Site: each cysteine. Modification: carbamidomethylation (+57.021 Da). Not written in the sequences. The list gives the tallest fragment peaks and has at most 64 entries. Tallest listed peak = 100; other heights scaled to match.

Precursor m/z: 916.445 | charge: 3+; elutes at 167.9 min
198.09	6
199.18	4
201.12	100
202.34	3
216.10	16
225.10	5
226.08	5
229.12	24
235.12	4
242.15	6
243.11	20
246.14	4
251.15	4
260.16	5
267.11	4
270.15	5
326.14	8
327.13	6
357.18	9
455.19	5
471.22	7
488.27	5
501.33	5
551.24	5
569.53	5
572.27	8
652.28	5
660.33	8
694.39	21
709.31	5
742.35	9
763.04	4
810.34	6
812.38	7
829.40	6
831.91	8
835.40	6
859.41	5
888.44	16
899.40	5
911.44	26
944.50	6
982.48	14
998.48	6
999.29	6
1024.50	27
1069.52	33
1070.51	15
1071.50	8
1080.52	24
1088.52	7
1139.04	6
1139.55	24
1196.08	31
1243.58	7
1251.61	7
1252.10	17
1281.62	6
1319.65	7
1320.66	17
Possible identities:
1) DIQNTQCLLNVEHLSAGCPHVTLQ, 99%
Elemental formula: C115H187N35O39S2
Theoretical neutral mass: 2746.3167 Da
Bonds covered: 12 of 23
Precursor neutral mass: 2746.313 Da
Peak labels: 198.09 [internal-NT-H2O], 201.12 [a2], 216.10 [internal-NT], 229.12 [b2], 235.12 [internal-PH], 242.15 [y2-H2O], 243.11 [internal-QN], 251.15 [internal-HL], 260.16 [y2], 267.11 [internal-EH], 357.18 [b3], 471.22 [b4], 572.27 [b5], 660.33 [y12(2+)], 694.39 [y6], 911.44 [y8], 944.50 [y17(2+)], 982.48 [y9], 1024.50 [y18(2+)], 1069.52 [y10], 1088.52 [y19(2+)], 1196.08 [y21(2+)], 1251.61 [y22-NH3(2+)], 1281.62 [b11-H2O], 1319.65 [y12]

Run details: The sample was taken from Homo sapiens. Recorded for this sample: strain: K562; treatment: none (nuclear proteome); extract: nuclear extract, FASP digest; method: label-free, SAX fractionation; fraction: SAX pH 6. Fragmentation = HCD.